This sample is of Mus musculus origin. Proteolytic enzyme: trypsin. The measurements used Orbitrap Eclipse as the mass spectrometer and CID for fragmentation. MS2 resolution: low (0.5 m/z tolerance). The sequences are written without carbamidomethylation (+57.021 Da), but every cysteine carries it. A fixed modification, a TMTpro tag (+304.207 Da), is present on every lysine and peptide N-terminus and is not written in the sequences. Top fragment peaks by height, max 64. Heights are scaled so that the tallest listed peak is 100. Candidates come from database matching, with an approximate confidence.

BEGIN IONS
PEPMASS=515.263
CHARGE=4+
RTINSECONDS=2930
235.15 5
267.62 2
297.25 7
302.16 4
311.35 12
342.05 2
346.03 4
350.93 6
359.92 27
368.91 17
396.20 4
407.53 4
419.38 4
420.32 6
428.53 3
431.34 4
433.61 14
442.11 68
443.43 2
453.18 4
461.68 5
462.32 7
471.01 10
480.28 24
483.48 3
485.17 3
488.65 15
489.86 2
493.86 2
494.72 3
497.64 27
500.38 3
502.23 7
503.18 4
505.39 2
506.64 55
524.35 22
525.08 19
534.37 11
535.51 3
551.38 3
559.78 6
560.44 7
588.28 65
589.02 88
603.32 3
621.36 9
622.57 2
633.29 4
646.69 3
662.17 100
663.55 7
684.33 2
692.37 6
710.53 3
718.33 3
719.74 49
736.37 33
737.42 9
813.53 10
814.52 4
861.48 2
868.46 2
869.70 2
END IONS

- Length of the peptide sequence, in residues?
  The peptide is 16 residues long.

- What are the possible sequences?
  DNSDFGAPHPQVQSVR 99%

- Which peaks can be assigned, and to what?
  b3(2+) 311.35 | b4(2+) 368.91 | b1 420.32 | y13(3+) 480.28 | y9(2+) 524.35 | b2 534.37 | b2 M+1 535.51 | y11(2+) or y5 588.28 | b3-H2O 603.32 | b3 621.36 | y12(2+) 662.17 | b4-H2O 718.33 | y13(2+) 719.74 | b4 736.37 | b4 M+1 737.42 | y7 813.53 | y7 M+1 814.52

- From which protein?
  Beta-crystallin B2 (Crybb2, P62696), residues 173 to 188.

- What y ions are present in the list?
  y7, y9, y12 and y13.

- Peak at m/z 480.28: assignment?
  m/z: 480.28 | Ion: y13(3+) | Description: the last 13 residues (DFGAPHPQVQSVR), charge 3+